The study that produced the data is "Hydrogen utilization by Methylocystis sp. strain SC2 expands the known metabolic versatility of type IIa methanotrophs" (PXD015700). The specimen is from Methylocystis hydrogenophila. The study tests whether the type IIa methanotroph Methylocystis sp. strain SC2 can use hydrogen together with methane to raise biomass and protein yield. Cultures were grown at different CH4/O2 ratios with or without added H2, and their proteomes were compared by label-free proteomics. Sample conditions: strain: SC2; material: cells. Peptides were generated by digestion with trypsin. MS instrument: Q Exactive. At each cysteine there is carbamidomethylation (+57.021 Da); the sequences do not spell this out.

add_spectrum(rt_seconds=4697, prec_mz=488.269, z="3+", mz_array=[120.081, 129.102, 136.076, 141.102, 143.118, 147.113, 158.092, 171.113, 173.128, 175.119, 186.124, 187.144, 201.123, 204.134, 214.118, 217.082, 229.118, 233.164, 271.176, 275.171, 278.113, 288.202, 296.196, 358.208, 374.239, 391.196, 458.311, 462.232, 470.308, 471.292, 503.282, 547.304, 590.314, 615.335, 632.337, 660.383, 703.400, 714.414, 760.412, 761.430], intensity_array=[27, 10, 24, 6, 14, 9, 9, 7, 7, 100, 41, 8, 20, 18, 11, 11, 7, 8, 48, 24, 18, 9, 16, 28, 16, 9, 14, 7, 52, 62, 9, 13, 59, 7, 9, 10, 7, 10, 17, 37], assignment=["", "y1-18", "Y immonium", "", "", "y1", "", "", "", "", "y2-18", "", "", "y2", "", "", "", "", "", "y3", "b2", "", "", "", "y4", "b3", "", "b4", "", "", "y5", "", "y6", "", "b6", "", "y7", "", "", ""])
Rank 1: YNLALGAGLSEVAGK [99%]
Mods: none | Elemental formula: C65H107N17O21 | Explained intensity: 32% | Backbone bonds with an ion: 11 of 14 | Neutral mass: 1461.785 Da | Residues the ladder does not order: Y1-N2, L5-G6, A7-G8